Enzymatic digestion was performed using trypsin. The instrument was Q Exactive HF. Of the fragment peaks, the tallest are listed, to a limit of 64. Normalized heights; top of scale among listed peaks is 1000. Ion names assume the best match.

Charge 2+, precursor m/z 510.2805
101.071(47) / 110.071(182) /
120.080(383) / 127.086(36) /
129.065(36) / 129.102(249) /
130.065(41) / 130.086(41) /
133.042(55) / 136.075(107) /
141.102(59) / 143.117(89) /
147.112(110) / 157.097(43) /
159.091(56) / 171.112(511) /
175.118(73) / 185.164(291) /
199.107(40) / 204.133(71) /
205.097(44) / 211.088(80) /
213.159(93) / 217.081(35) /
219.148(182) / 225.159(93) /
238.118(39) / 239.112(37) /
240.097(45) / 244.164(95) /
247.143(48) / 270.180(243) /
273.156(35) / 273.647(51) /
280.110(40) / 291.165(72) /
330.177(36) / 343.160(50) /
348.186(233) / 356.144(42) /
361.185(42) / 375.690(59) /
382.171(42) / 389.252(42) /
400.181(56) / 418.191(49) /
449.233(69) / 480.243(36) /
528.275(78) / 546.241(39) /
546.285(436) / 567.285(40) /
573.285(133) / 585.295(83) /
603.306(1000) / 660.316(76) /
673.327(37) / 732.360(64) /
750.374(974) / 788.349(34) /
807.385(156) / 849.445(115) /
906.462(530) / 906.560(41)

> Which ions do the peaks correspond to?
immonium F (120.080), y1-H2O (129.102), y1-NH3 (130.086), a2 (143.117), y1 (147.112), internal-GV (157.097), b2 (171.112), internal-PT (199.107), y2 (204.133), internal-FG (205.097), internal-VF-CO (219.148), internal-VF (247.143), b3 (270.180), y3-H2O (273.156), y6++ (273.647), y3 (291.165), y4-H2O (330.177), internal-PTGS (343.160), y4 (348.186), internal-GVFG (361.185), y8++ (375.690), internal-PTGSG (400.181), y5 (449.233), y6-H2O (528.275), y6 (546.285), y7-H2O (585.295), y7 (603.306), y8-H2O (732.360), y8 (750.374), y9 (849.445), y10 (906.462)

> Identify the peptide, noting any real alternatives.
IGVFGPTGSGK
How sure: 0.99

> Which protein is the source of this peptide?
Uncharacterized protein LOC116304714 (LOC116304714, A0A6P8ITV1, Actinia tenebrosa), residues 133 to 143 (shared; other genes: 1).

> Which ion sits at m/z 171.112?
That's b2 at m/z 171.112, in other words the first 2 residues (IG), charge 1+.

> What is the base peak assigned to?
Ion: y7. m/z: 603.306. Corresponds to the last 7 residues (GPTGSGK), charge 1+.

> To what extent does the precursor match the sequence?
The expected m/z is 510.2796, making the error +1.7 ppm.